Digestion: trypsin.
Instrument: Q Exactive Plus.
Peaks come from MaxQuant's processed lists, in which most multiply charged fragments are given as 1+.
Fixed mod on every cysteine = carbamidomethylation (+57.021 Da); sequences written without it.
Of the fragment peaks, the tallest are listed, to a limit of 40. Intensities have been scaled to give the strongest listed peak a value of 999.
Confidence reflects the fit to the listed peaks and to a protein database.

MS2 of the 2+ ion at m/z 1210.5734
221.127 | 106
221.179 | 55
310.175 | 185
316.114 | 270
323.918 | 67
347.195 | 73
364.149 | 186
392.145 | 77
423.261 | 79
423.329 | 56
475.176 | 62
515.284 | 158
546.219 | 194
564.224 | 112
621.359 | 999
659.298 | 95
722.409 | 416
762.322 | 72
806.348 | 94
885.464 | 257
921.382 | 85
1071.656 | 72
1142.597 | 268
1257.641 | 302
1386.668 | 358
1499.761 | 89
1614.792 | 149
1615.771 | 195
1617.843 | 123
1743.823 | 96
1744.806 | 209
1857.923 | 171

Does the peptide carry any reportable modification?
No modifications to list.

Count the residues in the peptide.
Residues: 21.

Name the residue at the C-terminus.
That is lysine (K).

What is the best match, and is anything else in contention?
* TFDEALEDLEDGTVYTPTIYK - 99%

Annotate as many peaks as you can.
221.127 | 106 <a2>
221.179 | 55 <none>
310.175 | 185 <y2>
316.114 | 270 <int(DEA)>
323.918 | 67 <none>
347.195 | 73 <none>
364.149 | 186 <b3>
392.145 | 77 <int(FDE)>
423.261 | 79 <y3>
423.329 | 56 <none>
475.176 | 62 <b4-H2O>
515.284 | 158 <none>
546.219 | 194 <b5-H2O>
564.224 | 112 <b5>
621.359 | 999 <y5>
659.298 | 95 <b6-H2O>
722.409 | 416 <y6>
762.322 | 72 <none>
806.348 | 94 <b7>
885.464 | 257 <y7>
921.382 | 85 <b8>
1071.656 | 72 <none>
1142.597 | 268 <y10>
1257.641 | 302 <y11>
1386.668 | 358 <y12>
1499.761 | 89 <y13>
1614.792 | 149 <y14>
1615.771 | 195 <none>
1617.843 | 123 <none>
1743.823 | 96 <y15>
1744.806 | 209 <none>
1857.923 | 171 <none>

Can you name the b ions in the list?
b3, b5, b7 and b8.

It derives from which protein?
Uncharacterized protein (SAMN05444388_104378, A0A1M5N236), residues 129 to 149.

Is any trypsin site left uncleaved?
None were missed.

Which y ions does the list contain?
y2, y3, y5, y6, y7, y10, y11, y12, y13, y14 and y15.